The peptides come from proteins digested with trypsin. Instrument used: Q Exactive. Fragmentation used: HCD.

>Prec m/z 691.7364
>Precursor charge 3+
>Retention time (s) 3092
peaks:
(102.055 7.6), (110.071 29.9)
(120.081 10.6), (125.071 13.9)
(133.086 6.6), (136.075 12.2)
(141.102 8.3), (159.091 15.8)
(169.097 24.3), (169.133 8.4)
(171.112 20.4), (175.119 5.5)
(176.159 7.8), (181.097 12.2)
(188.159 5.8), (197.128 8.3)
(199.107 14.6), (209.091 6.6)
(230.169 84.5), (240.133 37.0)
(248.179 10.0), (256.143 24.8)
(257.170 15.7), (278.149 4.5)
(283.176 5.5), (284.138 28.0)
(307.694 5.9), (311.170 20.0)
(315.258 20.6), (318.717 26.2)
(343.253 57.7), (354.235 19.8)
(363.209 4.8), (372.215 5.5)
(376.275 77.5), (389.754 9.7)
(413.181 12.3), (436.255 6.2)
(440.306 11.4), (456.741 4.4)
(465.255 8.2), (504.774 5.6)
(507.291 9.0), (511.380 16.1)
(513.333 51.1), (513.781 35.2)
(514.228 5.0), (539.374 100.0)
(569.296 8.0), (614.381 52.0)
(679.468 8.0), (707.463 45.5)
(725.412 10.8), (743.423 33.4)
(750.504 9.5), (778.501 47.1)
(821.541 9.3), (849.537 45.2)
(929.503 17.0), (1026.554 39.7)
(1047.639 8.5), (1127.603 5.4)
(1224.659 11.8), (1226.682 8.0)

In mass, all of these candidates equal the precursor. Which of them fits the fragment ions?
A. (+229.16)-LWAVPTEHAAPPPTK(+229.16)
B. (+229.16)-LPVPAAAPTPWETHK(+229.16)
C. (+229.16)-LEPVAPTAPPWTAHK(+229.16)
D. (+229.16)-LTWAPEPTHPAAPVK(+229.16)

Candidate B, (+229.16)-LPVPAAAPTPWETHK(+229.16). In terms of matched b and y ions, the counts are 2 for A, 20 for B, 5 for C and 2 for D.

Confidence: confident
Ions assigned:
539.374: b(3)
230.169: tag ion
376.275: y(1)
343.253: b(1)
614.381: y(3)
513.333: y(2)
778.501: b(6)
707.463: b(5)
849.537: b(7)
1026.554: y(6)
240.133: int. PAA
513.781: y(6)++
743.423: y(4)
110.071: Imm-H
284.138: int. PW
256.143: int. PW-CO
169.097: int. PA
315.258: a(1)
171.112: int. PT-CO
311.170: int. PAAA
929.503: y(5)
511.380: a(3)
159.091: Imm-W
257.170: y(2)++
199.107: int. PT
413.181: int. PWE
181.097: int. PT-H2O
1224.659: y(8)
440.306: b(2)
725.412: y(4)-H2O
750.504: a(6)
821.541: a(7)
507.291: int. PVPAAA
1047.639: b(9)
169.133: int. PV-CO
141.102: int. PA-CO
197.128: int. PV
465.255: y(5)++
679.468: a(5)
102.055: Imm-E
436.255: int. PVPAA
307.694: y(3)++
504.774: y(6)-H2O++
372.215: y(4)++
1127.603: y(7)
514.228: int. TPWE
363.209: y(4)-H2O++
456.741: y(5)-NH3++